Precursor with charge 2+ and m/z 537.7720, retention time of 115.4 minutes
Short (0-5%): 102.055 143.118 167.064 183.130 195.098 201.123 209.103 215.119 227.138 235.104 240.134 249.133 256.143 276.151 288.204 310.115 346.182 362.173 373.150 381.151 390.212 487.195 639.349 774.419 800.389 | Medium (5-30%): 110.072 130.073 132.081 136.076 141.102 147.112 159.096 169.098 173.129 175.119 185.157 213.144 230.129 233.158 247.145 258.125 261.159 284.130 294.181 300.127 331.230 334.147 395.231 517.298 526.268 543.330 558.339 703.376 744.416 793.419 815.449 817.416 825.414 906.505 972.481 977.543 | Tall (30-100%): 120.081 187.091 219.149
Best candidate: AWNWADLAK, confident
Error: +0.0 ppm
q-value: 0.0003
From protein: THO complex 6 (LOC121108727, A0A8V0XD98)
Neutral mass: 1073.529 Da
Order not shown by the fragments: A1-W2, A5-D6, L7-A8
Interpreted peaks:
  147.112 y1
  331.230 y3
  517.298 y5
  703.376 y6
  817.416 y7
  258.125 b2
  201.123 y2-NH3
  215.119 y4-NH3^2
  800.389 y7-NH3
  230.129 a2

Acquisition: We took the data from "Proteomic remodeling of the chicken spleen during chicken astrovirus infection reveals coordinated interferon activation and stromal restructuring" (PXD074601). In terms of species, the sample is from Gallus gallus. Sample details: strain: specific-pathogen-free White Leghorn; material: spleen; time: 4 days post-infection. Digestion of the proteins employed trypsin. Data were collected on Q Exactive.